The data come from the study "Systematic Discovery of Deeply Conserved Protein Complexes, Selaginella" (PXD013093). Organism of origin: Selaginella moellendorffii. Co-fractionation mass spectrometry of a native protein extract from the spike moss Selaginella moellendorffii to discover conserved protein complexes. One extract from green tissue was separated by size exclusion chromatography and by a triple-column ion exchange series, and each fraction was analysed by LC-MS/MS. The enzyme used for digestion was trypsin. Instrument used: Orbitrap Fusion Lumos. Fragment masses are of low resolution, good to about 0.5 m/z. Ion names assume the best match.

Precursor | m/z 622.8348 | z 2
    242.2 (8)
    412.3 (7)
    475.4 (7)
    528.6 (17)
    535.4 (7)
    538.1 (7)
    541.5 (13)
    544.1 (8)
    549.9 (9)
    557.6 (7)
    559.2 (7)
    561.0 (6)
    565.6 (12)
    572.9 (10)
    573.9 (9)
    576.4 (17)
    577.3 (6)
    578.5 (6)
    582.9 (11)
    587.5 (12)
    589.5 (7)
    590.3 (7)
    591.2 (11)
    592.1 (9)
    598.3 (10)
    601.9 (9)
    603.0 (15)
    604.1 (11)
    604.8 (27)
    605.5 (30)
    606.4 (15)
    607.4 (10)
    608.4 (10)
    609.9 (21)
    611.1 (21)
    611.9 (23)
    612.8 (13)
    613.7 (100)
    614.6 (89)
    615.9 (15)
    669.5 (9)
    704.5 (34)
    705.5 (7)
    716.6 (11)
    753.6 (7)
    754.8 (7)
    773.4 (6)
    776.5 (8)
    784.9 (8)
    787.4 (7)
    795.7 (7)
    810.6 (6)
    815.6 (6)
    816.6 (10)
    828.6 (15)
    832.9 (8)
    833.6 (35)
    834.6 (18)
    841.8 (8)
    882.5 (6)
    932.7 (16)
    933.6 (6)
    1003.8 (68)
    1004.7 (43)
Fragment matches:
475.4 → y5
576.4 → y6 +T
704.5 → y8 +GA
833.6 → y9 +E
932.7 → y10 +V
1003.8 → y11 +A
242.2 → b2 +LQ
412.3 → b4 +AV
541.5 → b5 +E
669.5 → b7 +GA
841.8 → b9 +TA
815.6 → y9-H2O
816.6 → y9-NH3
753.6 → b8-NH3
613.7 → precursor-H2O^2+
577.3 → y6 M+1
705.5 → y8 M+1
834.6 → y9 M+1
933.6 → y10 M+1
1004.7 → y11 M+1
Best candidate: LQAVEGATAAASR, very strong
Monoisotopic mass: 1243.6521 Da
Bonds covered: 7 of 12
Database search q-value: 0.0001
From protein: Uncharacterized protein (SELMODRAFT_174773, D8RVW7)
Protein's organism: Selaginella moellendorffii
Residues whose order the peaks leave open: L1-Q2, G6-A7, A10-R13